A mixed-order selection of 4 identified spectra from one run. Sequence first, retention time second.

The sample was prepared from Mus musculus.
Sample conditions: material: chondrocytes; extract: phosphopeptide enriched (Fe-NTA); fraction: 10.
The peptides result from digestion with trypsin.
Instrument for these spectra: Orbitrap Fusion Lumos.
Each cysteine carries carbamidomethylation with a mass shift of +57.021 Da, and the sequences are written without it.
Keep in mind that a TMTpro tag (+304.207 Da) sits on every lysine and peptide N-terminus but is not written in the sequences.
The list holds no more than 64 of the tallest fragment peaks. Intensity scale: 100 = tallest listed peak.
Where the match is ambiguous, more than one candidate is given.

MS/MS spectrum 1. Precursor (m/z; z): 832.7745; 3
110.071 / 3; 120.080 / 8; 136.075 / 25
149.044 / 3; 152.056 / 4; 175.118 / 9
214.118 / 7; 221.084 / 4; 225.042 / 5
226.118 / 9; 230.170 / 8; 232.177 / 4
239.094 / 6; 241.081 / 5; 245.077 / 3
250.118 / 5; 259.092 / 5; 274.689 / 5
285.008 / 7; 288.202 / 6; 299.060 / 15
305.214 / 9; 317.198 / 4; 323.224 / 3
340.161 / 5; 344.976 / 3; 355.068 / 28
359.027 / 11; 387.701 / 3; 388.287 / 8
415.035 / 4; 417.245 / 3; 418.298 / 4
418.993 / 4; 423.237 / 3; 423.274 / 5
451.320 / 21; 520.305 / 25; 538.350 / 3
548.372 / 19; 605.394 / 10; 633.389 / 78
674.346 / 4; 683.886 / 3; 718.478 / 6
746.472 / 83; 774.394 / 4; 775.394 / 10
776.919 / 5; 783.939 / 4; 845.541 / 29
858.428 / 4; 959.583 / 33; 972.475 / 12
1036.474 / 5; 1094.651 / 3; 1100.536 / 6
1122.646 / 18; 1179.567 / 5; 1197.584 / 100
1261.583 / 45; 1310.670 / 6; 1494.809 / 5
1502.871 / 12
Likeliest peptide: TNLIVNYLPQNM[Oxidation]TQEELR
Confidence in the match: confident, 99%
Peaks accounted for: 1197.58 = y10-CH4SO, 746.47 = b4, 633.39 = b3, 1261.58 = y10, 959.58 = b6, 845.54 = b5, 520.31 = b2, 136.08 = immonium Y, 1122.65 = b7, 972.48 = y8-CH4SO, 605.39 = a3, 775.39 = y6, 305.21 = whole tag, 226.12 = int PQ, 175.12 = y1, 214.12 = int VN, 1100.54 = y9-CH4SO, 718.48 = a4, 1310.67 = y11-CH4SO, 288.20 = y2, 241.08 = int EE-H2O, 259.09 = int EE, 340.16 = int PQN, 1036.47 = y8, 858.43 = y7-CH4SO, 674.35 = y5, 417.25 = y3, 1094.65 = a7
Retention time: 99.5 min

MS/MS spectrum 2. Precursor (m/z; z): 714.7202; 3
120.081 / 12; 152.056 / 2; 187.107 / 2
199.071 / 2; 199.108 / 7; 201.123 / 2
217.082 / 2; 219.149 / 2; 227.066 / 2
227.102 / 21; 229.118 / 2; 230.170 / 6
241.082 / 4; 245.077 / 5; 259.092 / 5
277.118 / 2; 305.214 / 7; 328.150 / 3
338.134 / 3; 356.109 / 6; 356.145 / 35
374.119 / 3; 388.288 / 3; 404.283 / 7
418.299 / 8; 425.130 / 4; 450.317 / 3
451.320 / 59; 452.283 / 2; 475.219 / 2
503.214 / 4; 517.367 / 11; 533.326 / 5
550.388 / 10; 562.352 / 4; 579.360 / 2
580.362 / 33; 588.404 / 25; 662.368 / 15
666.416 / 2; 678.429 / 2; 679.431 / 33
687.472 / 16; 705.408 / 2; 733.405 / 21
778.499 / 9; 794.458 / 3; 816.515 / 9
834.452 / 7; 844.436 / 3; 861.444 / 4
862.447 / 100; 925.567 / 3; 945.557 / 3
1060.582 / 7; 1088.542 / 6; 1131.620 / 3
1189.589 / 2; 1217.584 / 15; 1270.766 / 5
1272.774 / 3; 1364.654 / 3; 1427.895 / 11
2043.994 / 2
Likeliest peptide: VEEAEPEEFVVEK
Confidence in the match: confident, 99%
Peaks accounted for: 862.45 = b5, 451.32 = y1, 356.15 = int EPE, 580.36 = y2, 679.43 = y3, 733.41 = b4, 227.10 = int EP, 662.37 = b3, 1217.58 = b8, 120.08 = immonium F, 778.50 = y4, 834.45 = a5, 305.21 = whole tag, 404.28 = b1, 199.11 = int EP-CO, 1088.54 = b7, 259.09 = int EE, 533.33 = b2, 241.08 = int EE-H2O, 562.35 = y2-H2O, 503.21 = int PEEF, 925.57 = y5, 1364.65 = b9, 338.13 = int EPE-H2O, 844.44 = b5-H2O, 229.12 = int VE, 705.41 = a4, 1189.59 = a8, 277.12 = int EF, 201.12 = int VE-CO
Retention time: 88.4 min

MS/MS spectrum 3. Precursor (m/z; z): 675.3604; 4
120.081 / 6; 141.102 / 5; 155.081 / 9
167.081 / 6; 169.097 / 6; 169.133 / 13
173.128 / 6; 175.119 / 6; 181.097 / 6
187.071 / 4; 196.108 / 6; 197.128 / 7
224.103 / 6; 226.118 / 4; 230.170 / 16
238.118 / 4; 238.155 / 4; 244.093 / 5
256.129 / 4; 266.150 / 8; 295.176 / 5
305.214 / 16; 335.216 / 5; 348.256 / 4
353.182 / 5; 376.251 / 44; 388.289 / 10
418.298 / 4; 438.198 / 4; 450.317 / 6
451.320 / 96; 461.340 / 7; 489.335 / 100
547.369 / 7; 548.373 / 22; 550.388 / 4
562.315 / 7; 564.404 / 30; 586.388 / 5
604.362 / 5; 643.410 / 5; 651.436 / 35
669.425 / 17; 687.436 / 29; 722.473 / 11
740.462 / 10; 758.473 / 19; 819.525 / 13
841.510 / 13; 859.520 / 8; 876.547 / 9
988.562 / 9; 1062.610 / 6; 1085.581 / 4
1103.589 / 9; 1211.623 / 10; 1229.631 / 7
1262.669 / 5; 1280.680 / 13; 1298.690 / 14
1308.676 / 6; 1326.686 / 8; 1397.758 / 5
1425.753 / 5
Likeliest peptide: ALPTATEDGS[Phospho]PVLGEGPASLK
Confidence in the match: confident, 99%
Peaks accounted for: 489.34 = b2, 451.32 = y1, 376.25 = b1, 651.44 = y3, 564.40 = y2, 687.44 = b4, 758.47 = b5, 669.43 = b4-H2O, 305.21 = whole tag, 169.13 = int PV-CO, 819.53 = y5, 841.51 = b6-H2O, 722.47 = y4, 740.46 = b5-H2O, 155.08 = int GP, 876.55 = y6, 1103.59 = b8, 988.56 = b7, 859.52 = b6, 1326.69 = b11-H3PO4, 197.13 = int PV, 461.34 = a2, 1229.63 = b10-H3PO4, 169.10 = int PA, 1062.61 = y8, 141.10 = int PA-CO, 586.39 = b3, 1425.75 = b12-H3PO4, 244.09 = int GEG, 1085.58 = b8-H2O, 256.13 = int PAS, 238.12 = int PAS-H2O, 348.26 = a1, 187.07 = int GE, 226.12 = int GPA
Retention time: 98.7 min

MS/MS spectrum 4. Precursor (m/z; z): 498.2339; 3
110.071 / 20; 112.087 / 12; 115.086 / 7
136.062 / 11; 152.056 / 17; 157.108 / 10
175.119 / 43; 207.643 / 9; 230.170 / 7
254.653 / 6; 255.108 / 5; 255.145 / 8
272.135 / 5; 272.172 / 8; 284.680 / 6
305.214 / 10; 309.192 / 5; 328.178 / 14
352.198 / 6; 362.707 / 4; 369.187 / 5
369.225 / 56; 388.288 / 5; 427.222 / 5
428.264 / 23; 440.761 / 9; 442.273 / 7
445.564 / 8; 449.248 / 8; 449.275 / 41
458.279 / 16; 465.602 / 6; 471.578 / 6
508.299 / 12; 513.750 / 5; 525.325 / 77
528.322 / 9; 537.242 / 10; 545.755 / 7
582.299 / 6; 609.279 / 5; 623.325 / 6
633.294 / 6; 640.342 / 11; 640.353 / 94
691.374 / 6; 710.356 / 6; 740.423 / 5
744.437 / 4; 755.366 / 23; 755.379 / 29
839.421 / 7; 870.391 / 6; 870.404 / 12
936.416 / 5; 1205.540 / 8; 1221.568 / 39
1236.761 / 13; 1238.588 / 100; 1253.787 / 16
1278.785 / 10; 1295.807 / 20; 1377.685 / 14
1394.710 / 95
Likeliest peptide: HT[Phospho]DDDRPPR
Confidence in the match: confident, 99%
Peaks accounted for: 640.35 = y5, 525.33 = y4, 369.23 = y3, 175.12 = y1, 755.38 = y6, 755.37 = b4-H3PO4, 110.07 = immonium H, 508.30 = y4-NH3, 112.09 = immonium R-NH3, 870.40 = y7, 640.34 = b3-H3PO4, 305.21 = whole tag, 157.11 = y1-H2O, 272.17 = y2, 255.15 = y2-NH3, 442.27 = b1, 870.39 = b5-H3PO4, 623.33 = y5-NH3, 254.65 = y4-NH3^2, 352.20 = y3-NH3, 272.14 = int DR, 513.75 = b6-H3PO4^2, 369.19 = y6-H2O^2
Retention time: 17.1 min